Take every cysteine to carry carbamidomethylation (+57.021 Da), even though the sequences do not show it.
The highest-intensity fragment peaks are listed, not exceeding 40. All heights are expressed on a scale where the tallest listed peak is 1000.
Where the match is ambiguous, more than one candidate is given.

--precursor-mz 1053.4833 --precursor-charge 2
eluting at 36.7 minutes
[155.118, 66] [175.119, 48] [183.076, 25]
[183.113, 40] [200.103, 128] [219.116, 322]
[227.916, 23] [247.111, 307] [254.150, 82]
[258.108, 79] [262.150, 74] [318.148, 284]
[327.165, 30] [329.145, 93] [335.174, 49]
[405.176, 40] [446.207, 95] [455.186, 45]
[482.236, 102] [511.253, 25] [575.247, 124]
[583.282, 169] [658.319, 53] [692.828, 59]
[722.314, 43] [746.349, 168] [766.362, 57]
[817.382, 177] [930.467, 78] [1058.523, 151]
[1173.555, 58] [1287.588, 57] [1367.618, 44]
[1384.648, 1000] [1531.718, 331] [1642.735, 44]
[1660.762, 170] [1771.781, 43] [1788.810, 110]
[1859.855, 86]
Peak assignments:
175.119 → y1
183.113 → b2-CH4SO
200.103 → AQ internal
219.116 → a2
247.111 → b2
254.150 → b3-CH4SO
258.108 → QE internal
262.150 → y2
318.148 → b3
329.145 → AQE internal
405.176 → QEF internal
446.207 → b4
455.186 → PNDQ internal
482.236 → y4
511.253 → b5-CH4SO
575.247 → b5
583.282 → y5
658.319 → b6-CH4SO
692.828 → y12++
722.314 → b6
746.349 → y6
766.362 → y13++
817.382 → y7
930.467 → y8
1058.523 → y9
1173.555 → y10
1287.588 → y11
1367.618 → y12-NH3
1384.648 → y12
1531.718 → y13
1642.735 → y14-H2O
1660.762 → y14
1771.781 → y15-NH3
1788.810 → y15
1859.855 → y16
Candidates, best first:
1. M(ox)VAQEFPNDQLAYTGYSR (0.99)
Modified residues: oxidation on M1; Chemical formula: C92H136N24O31S; Theoretical neutral mass: 2104.9524 Da; Error: -0.2 ppm; Matched intensity: 96%; Bond coverage: 15 of 17; Taxon: Myxococcus xanthus; Observed mass: 2104.952 Da

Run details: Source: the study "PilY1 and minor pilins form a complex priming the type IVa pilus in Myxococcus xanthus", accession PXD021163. Sample: Myxococcus xanthus DK 1622. Conditions of this sample: strain: DK1622 derivative. Enzymatic digestion was performed using trypsin. The experiment used Q Exactive as its mass spectrometer.